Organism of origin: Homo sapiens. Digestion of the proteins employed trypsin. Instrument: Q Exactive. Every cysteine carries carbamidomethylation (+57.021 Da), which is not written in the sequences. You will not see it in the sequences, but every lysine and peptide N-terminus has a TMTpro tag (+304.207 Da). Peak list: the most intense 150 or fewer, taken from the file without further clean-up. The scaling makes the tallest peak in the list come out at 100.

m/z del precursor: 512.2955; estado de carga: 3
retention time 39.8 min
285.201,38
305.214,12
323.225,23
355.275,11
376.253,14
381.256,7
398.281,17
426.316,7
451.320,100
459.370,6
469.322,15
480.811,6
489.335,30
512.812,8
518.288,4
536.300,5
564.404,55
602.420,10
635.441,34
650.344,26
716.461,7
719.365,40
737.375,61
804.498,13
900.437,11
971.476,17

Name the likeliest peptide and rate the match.
GSSNSYAIK (high, 99%)

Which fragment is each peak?
305.214: tag ion | 451.320: y1 | 518.288: b3-H2O | 536.300: b3 | 564.404: y2 | 635.441: y3 | 650.344: b4 | 719.365: b5-H2O | 737.375: b5 | 900.437: b6 | 971.476: b7

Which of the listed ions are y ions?
y1, y2 and y3.